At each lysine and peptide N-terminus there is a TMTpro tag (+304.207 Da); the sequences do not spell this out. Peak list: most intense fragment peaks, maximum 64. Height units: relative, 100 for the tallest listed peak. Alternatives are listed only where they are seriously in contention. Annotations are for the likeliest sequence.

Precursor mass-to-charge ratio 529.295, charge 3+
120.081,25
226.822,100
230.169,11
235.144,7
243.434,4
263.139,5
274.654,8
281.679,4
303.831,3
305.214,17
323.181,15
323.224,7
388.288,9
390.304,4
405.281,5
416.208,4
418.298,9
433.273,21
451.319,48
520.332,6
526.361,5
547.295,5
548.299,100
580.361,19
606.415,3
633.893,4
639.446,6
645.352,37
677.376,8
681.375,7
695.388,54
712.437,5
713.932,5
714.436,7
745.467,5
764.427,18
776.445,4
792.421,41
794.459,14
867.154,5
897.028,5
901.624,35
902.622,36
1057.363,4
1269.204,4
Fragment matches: 451.32 (y1) | 580.36 (y2) | 695.39 (y3) | 794.46 (y4) | 433.27 (b1) | 548.30 (b2) | 645.35 (b3) | 792.42 (b4) | 281.68 (y2-H2O++) | 677.38 (y3-H2O) | 776.45 (y4-H2O) | 405.28 (a1) | 764.43 (a4) | 120.08 (imm F) | 305.21 (tag ion)
Top hit: QDPFVDEK
Probability: 99%
Modifications: only the fixed ones | Chemical formula: C59[13C]14H114N12[15N]4O22 | Calculated monoisotopic mass: 1584.8645 Da | Bond coverage: 7 of 7 | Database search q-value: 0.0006 | Protein match: Putative TPR domain protein (Bd0123, Q6MRG2) | Protein's organism: Bdellovibrio bacteriovorus | Neutral mass: 1584.863 Da | Stretches of unproven order: none

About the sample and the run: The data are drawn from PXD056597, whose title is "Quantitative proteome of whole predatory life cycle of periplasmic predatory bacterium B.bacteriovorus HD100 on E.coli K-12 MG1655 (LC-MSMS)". Sample from Bdellovibrio bacteriovorus HD100. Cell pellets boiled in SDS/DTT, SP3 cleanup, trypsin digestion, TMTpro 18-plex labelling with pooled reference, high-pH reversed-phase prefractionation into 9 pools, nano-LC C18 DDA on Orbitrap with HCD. Sample details: strain: HD100 and K-12 MG1655; material: cell pellet; genotype: wild type; medium: Ca/HEPES buffer. Digestion enzyme: trypsin. Instrument = Orbitrap Fusion Lumos.